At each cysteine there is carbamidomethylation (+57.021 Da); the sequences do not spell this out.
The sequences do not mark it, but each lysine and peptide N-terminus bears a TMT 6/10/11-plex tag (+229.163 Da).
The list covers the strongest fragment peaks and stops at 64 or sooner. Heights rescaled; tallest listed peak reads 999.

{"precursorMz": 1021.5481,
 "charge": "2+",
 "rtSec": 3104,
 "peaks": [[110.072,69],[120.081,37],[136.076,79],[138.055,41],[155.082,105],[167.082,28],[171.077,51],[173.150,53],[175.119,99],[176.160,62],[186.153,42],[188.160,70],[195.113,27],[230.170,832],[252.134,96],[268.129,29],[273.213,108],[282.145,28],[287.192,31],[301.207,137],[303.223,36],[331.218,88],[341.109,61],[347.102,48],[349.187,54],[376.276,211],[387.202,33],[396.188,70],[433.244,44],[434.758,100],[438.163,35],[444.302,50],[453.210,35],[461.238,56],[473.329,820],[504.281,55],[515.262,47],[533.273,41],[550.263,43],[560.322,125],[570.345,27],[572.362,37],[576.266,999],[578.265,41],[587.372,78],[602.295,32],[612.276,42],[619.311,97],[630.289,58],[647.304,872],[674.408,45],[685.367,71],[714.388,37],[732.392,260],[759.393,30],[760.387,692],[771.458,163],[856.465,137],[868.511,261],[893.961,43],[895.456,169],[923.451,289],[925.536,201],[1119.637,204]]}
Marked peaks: [(376.276, "y1"), (473.329, "y2"), (587.372, "y3"), (674.408, "y4"), (771.458, "y5"), (868.511, "y6"), (925.536, "y7"), (1119.637, "y9"), (560.322, "y9²⁺"), (301.207, "b1"), (461.238, "b2"), (576.266, "b3"), (647.304, "b4"), (760.387, "b5"), (923.451, "b6"), (570.345, "y3-NH3"), (273.213, "a1"), (433.244, "a2"), (619.311, "a4"), (732.392, "a5"), (895.456, "a6"), (155.082, "internal PG"), (195.113, "internal PP"), (252.134, "internal PPG"), (282.145, "internal PPS"), (347.102, "internal CDA"), (349.187, "internal PPGP"), (396.188, "internal PPSN"), (533.273, "internal PPGPPS"), (550.263, "internal PGPPSN"), (136.076, "immonium Y"), (230.170, "intact tag")]
Rank 1: ACDALYPPGPPSNPK
Posterior probability: 99%
Competing matches: nothing close
PTMs: only the fixed ones; Chemical formula: C86[13C]8H146N20[15N]2O26S; Monoisotopic mass: 2041.0708 Da; Error: +5.3 ppm; Matched intensity: 81%; Cleavages seen: 13 of 14; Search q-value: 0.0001; Source protein: Titin (Ttn, A2ASS6); Residues: 26785-26799; Observed mass: 2041.082 Da; Stretches of unproven order: none

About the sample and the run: Organism of origin: Mus musculus. The proteins were cleaved with trypsin. The spectra were recorded on Q Exactive HF.